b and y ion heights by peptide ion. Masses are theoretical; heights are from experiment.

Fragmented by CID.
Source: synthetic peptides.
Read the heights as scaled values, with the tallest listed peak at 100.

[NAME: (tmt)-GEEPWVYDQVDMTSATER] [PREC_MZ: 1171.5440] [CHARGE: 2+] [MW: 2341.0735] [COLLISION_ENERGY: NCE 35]
416.234[17] "b2"
545.277[42] "b3"
795.367[100] "y7"
828.409[33] "b5"
899.409[17] "y15^2"
910.393[17] "y8"
927.477[42] "b6"
1090.541[25] "b7"
1137.521[67] "y10"
1205.568[75] "b8"
1252.547[17] "y11"
1415.611[33] "y12"
1432.695[17] "b10"
1514.679[17] "y13"
1547.722[50] "b11"
1797.811[42] "y15"

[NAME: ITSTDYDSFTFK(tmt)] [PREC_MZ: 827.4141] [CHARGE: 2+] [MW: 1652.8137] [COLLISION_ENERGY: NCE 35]
376.276[41] "y1"
518.246[9] "b5"
523.344[31] "y2"
568.795[6] "y7^2"
624.392[44] "y3"
676.832[6] "y9^2"
681.309[9] "b6"
720.348[16] "y10^2"
770.872[9] "y11^2"
771.460[25] "y4"
796.336[100] "b7"
858.492[22] "y5"
883.368[9] "b8"
973.519[28] "y6"
1030.436[9] "b9"
1131.484[6] "b10"
1136.583[19] "y7"
1251.609[6] "y8"
1278.552[12] "b11"
1439.689[3] "y10"

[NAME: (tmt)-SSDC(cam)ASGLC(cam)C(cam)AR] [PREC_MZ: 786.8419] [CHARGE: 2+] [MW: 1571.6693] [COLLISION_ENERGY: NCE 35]
246.156[2] "y2"
317.202[7] "b1"
404.234[7] "b2"
406.187[5] "y3"
519.261[100] "b3"
527.715[1] "y9^2"
566.217[6] "y4"
585.228[2] "y10^2"
628.744[3] "y11^2"
679.301[13] "y5"
736.323[16] "y6"
750.329[22] "b5"
823.355[12] "y7"
837.361[10] "b6"
894.392[25] "y8"
1007.467[25] "b8"
1054.423[100] "y9"
1167.497[12] "b9"
1169.450[7] "y10"
1256.482[14] "y11"
1327.528[6] "b10"
1398.565[15] "b11"

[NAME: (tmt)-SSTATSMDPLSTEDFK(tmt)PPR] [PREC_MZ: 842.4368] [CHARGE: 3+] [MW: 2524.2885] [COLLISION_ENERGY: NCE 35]
369.224[5] "y3"
437.279[16] "y5^2"
494.793[3] "y6^2"
505.282[4] "b3"
576.319[4] "b4"
609.838[1] "y8^2"
653.354[4] "y9^2"
677.367[5] "b5"
709.896[2] "y10^2"
726.482[2] "y4"
758.422[100] "y11^2"
764.399[5] "b6"
815.936[6] "y12^2"
873.551[5] "y5"
881.456[1] "y13^2"
895.439[2] "b7"
924.972[1] "y14^2"
975.496[3] "y15^2"
988.578[3] "y6"
1010.466[49] "b8"
1011.014[24] "y16^2"
1061.538[1] "y17^2"
1079.043[12] "b16^2"
1105.054[2] "y18^2"
1107.519[1] "b9"
1117.620[2] "y7"
1176.096[3] "b18^2"
1218.668[2] "y8"
1220.603[1] "b10"
1305.700[3] "y9"
1307.635[1] "b11"
1515.837[1] "y11"
1652.752[2] "b14"

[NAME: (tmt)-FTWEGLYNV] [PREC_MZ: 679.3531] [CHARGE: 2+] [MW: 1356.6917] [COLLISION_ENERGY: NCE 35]
232.129[14] "y2"
377.239[3] "b1"
395.193[23] "y3"
478.286[5] "b2"
508.277[2] "y4"
565.298[9] "y5"
664.366[12] "b3"
694.341[6] "y6"
793.408[16] "b4"
850.430[11] "b5"
880.420[3] "y7"
963.514[100] "b6"
1126.577[61] "b7"
1240.620[4] "b8"

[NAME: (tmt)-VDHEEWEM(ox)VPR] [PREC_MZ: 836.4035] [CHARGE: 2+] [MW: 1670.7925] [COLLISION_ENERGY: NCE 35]
272.172[6] "y2"
329.239[10] "b1"
371.240[2] "y3"
444.266[100] "b2"
518.276[12] "y4"
577.769[2] "b7^2"
581.324[7] "b3"
647.318[4] "y5"
651.287[13] "b8^2"
672.288[3] "y10^2"
700.821[4] "b9^2"
710.367[20] "b4"
839.410[3] "b5"
962.440[12] "y7"
1025.489[4] "b6"
1091.483[6] "y8"
1154.532[22] "b7"
1228.542[71] "y9"
1301.567[4] "b8"
1343.568[11] "y10"
1400.635[11] "b9"
1497.688[2] "b10"

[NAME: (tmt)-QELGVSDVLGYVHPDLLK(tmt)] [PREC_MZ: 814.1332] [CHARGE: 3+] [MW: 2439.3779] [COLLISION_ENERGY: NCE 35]
301.726[6] "y3^2"
358.229[5] "b1"
359.239[7] "y4^2"
376.276[73] "y1"
407.765[6] "y5^2"
476.295[25] "y6^2"
487.271[14] "b2"
489.360[29] "y2"
525.829[12] "y7^2"
600.355[19] "b3"
602.444[100] "y3"
607.361[11] "y8^2"
635.871[19] "y9^2"
657.377[25] "b4"
692.414[18] "y10^2"
717.471[32] "y4"
741.948[35] "y11^2"
756.445[38] "b5"
799.461[51] "y12^2"
842.977[11] "y13^2"
843.477[11] "b6"
862.464[8] "b14^2"
892.511[6] "y14^2"
919.978[9] "b15^2"
921.022[18] "y15^2"
951.582[40] "y6"
958.504[42] "b7"
976.520[15] "b16^2"
977.564[9] "y16^2"
1033.062[25] "b17^2"
1042.085[9] "y17^2"
1050.651[18] "y7"
1057.573[21] "b8"
1170.657[16] "b9"
1213.714[3] "y8"
1227.678[29] "b10"
1270.736[14] "y9"
1383.820[3] "y10"
1390.742[19] "b11"
1489.810[43] "b12"
1626.869[2] "b13"

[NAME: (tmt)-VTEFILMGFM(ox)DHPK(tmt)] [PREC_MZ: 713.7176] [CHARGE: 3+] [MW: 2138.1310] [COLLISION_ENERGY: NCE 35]
305.697[12] "y3^2"
329.239[5] "b1"
363.211[4] "y4^2"
376.276[11] "y1"
430.286[2] "b2"
436.729[6] "y5^2"
473.328[100] "y2"
510.263[7] "y6^2"
538.773[12] "y7^2"
559.329[5] "b3"
604.294[9] "y8^2"
610.387[12] "y3"
660.836[4] "y9^2"
706.397[15] "b4"
725.414[6] "y4"
790.912[2] "y11^2"
819.481[23] "b5"
833.912[23] "b12^2"
855.433[3] "y12^2"
872.450[31] "y5"
905.957[12] "y13^2"
932.565[17] "b6"
1019.518[2] "y6"
1063.606[8] "b7"
1076.540[3] "y7"
1120.627[6] "b8"
1207.580[2] "y8"
1267.696[2] "b9"
1414.731[1] "b10"
1529.758[3] "b11"